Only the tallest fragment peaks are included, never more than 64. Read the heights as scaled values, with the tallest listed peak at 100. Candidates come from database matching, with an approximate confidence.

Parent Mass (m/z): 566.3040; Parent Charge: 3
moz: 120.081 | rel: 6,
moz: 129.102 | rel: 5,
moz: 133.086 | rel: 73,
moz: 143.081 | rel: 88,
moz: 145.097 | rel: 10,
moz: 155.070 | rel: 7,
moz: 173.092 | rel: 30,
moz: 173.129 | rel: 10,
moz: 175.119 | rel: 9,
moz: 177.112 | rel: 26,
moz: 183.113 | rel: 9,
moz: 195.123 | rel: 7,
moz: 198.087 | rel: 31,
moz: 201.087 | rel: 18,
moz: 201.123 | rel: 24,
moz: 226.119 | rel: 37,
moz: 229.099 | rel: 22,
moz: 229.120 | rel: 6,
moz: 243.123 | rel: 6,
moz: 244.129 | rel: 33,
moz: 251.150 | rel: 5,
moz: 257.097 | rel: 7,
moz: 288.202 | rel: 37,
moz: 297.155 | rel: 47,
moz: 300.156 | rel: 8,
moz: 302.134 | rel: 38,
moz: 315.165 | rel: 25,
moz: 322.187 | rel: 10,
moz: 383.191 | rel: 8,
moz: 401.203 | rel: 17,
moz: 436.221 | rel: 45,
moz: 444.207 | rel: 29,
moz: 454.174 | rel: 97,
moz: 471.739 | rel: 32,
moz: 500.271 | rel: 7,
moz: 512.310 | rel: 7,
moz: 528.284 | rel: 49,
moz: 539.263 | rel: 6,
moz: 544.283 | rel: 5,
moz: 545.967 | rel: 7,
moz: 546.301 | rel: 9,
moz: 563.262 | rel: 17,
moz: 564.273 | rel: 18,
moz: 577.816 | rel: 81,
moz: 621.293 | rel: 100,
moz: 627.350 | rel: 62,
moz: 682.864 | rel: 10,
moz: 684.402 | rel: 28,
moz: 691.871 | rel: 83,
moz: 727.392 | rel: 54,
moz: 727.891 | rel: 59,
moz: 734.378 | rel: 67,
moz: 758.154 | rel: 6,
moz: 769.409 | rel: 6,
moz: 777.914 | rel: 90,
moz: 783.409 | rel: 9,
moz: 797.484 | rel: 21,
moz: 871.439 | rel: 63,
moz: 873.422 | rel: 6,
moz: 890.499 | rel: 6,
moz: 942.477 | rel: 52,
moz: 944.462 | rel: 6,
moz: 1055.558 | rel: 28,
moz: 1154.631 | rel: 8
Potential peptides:
* (+43.01)-VTAEVVLAHLGGGSTSR (firm, 99%)
Monoisotopic mass: 1695.8904 Da | Bonds covered: 12 of 16 | Protein match: Dolichyl-diphosphooligosaccharide--protein glycosyltransferase subunit 1 (RPN1, P04843) | Location: 49-65 | Species: Homo sapiens | Precursor neutral mass: 1695.890 Da | Residues whose order the peaks leave open: G12-S16
Annotation:
175.12  y(1)
564.27  y(6)
621.29  y(7)
734.38  y(8)
871.44  y(9)
436.22  y(9)^2
942.48  y(10)
471.74  y(10)^2
1055.56  y(11)
528.28  y(11)^2
1154.63  y(12)
577.82  y(12)^2
627.35  y(13)^2
691.87  y(14)^2
727.39  y(15)^2
777.91  y(16)^2
143.08  b(1)
244.13  b(2)
315.17  b(3)
444.21  b(4)
682.86  y(14)-H2O^2
226.12  b(2)-H2O
297.16  b(3)-H2O
145.10  int TA-CO
173.09  int TA
201.09  int AE
201.12  int EV-CO
229.12  int EV
251.15  int HL
300.16  int AEV
302.13  int TAE
322.19  int LAH
401.20  int TAEV
727.89  y(15)^2 13C

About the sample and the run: The sample material stems from Homo sapiens. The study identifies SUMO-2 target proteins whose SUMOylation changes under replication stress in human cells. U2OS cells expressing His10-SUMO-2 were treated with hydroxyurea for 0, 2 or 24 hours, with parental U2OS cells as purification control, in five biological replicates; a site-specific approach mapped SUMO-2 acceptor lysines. Sample details: strain: U2OS; treatment: hydroxyurea; time: 24 h; extract: His10-SUMO-2 conjugate purification (denaturing). Cleavage enzyme: trypsin. The peptide ions were fragmented by HCD.